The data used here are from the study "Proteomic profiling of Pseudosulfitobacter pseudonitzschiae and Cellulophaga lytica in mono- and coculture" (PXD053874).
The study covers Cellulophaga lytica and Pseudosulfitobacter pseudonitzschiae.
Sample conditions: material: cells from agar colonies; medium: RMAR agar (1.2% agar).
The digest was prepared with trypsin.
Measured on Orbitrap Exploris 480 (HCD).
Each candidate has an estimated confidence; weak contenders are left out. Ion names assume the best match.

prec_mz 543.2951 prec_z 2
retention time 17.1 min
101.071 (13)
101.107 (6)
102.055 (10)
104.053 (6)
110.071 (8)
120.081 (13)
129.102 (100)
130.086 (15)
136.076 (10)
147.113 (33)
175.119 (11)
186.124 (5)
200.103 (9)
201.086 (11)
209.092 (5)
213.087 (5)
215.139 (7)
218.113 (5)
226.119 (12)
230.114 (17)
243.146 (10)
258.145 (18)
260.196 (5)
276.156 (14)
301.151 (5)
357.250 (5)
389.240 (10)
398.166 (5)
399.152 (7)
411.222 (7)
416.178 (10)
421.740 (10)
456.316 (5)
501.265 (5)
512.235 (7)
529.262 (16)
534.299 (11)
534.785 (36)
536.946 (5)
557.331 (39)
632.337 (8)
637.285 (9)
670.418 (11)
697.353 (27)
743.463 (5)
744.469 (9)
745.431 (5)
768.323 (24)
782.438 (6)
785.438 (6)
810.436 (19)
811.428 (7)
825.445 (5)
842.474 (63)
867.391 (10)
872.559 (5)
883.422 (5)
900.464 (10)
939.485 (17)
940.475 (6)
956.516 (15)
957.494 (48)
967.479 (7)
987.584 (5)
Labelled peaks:
147.113  y1 +K
276.156  y2 +E
389.240  y3 +L
557.331  y5 +PA
670.418  y6 +I
785.438  y7 +D
900.464  y8 +D
957.494  y9 +G
186.124  b2 +KG
301.151  b3 +D
416.178  b4 +D
529.262  b5 +I
697.353  b7 +PA
810.436  b8 +L
939.485  b9 +E
129.102  y1-H2O
130.086  y1-NH3
258.145  y2-H2O
398.166  b4-H2O
399.152  b4-NH3
512.235  b5-NH3
101.107  a1
501.265  a5
782.438  a8
534.785  prec-NH3++
411.222  int PALE
102.055  immonium E
Match: KGDDIPALEK (0.99)
Modifications: none
Elemental formula: C47H80N12O17
Calculated mass: 1084.5764 Da
Share of listed intensity explained: 57%
Organism: Cellulophaga lytica
Observed mass: 1084.576 Da